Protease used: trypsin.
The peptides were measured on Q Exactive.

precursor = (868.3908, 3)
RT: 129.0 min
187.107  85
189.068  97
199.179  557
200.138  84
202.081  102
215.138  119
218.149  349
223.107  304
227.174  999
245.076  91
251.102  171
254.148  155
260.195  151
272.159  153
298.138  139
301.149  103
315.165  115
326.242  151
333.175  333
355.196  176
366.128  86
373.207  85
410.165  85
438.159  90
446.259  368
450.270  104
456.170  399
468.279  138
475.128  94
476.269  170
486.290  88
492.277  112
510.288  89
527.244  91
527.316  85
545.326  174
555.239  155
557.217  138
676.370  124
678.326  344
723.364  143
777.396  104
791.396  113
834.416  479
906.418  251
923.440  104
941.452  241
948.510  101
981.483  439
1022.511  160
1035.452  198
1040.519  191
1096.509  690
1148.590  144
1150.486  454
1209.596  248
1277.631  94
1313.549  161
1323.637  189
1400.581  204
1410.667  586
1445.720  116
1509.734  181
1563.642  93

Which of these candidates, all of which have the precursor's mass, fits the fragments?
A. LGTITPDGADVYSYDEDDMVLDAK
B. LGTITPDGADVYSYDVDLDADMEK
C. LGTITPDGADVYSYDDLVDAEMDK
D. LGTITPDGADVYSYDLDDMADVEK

The answer is LGTITPDGADVYSYDEDDMVLDAK, option A. Count the b and y ions that match: 16 for A, 9 for B, 9 for C and 9 for D.

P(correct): 0.95
Peak assignments:
y10: 1150.49
int(PDGAD): 456.17
y4: 446.26
y2: 218.15
y3: 333.18
y8: 906.42
b10: 941.45
y12: 1400.58
y9: 1035.45
b11: 1040.52
y5: 545.33
y11: 1313.55
b11-H2O: 1022.51
b3-H2O: 254.15
int(PDGADV): 555.24
b3: 272.16
b5-H2O: 468.28
y6: 676.37
y3-H2O: 315.17
y7: 791.40
b10-H2O: 923.44
int(DEDD): 475.13
y13: 1563.64
b5: 486.29
int(SYD): 366.13
int(GTIT): 373.21
y5-H2O: 527.32
y2-H2O: 200.14
Likely co-fragmented peptide: LLVSNLDFGVSDTDIK (2+, m/z 868.46): b2 227.17, y2 260.20, b3 326.24, y4 476.27, y6 678.33, y7 777.40, y8 834.42, y9 981.48, y10 1096.51, y11 1209.60, y12 1323.64, y13 1410.67, y14 1509.73